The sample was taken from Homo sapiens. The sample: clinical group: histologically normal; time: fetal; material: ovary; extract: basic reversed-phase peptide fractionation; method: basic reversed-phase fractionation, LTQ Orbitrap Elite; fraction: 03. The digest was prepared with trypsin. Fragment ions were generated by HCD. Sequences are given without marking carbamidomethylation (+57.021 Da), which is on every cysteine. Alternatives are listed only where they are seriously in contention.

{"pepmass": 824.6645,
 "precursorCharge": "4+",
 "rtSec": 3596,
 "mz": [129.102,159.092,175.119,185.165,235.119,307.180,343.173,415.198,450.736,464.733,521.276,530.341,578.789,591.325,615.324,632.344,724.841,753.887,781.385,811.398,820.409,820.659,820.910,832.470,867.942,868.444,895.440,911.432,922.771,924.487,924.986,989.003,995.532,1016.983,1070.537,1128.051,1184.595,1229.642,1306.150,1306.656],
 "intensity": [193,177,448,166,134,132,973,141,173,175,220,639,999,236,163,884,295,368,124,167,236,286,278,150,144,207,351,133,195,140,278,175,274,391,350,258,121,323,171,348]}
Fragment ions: 175.119 [y(1) +R]; 530.341 [y(5)]; 632.344 [y(11)^2]; 753.887 [y(13)^2 +QD]; 811.398 [y(14)^2 +D]; 867.942 [y(15)^2 +I]; 924.487 [y(16)^2 +L]; 989.003 [y(17)^2 +E]; 1070.537 [y(18)^2 +Y]; 1128.051 [y(19)^2 +D]; 1184.595 [y(20)^2 +I]; 1306.150 [y(23)^2 +GSV]; 343.173 [b(6)^2]; 415.198 [b(8)^2 +GS]; 464.733 [b(9)^2 +V]; 521.276 [b(10)^2 +I]; 578.789 [b(11)^2 +D]; 724.841 [b(13)^2 +YE]; 781.385 [b(14)^2 +L]; 895.440 [b(16)^2 +ID]; 1016.983 [b(18)^2 +QD]; 922.771 [b(24)^3]; 911.432 [b(9)-NH3]; 820.409 [p-NH3^4]; 820.659 [p-NH3^4 13C]; 820.910 [p-NH3^4 13C2]; 868.444 [y(15)^2 13C]; 924.986 [y(16)^2 13C]; 1306.656 [y(23)^2 13C]
Ranked matches:
1. GRRAEDGSVIDYELIDQDARDLYDAGVKR - 0.90
Modified residues: none
Calculated monoisotopic mass: 3294.6229 Da
Precursor error: +1.8 ppm
Bond coverage: 13 of 28
Source protein: Annexin A2 (ANXA2, P07355)
Protein's organism: Homo sapiens
Measured neutral mass: 3294.629 Da
Order taken from the database: G1-D6, G7-S8, Q17-D18, A19-D24, A25-K28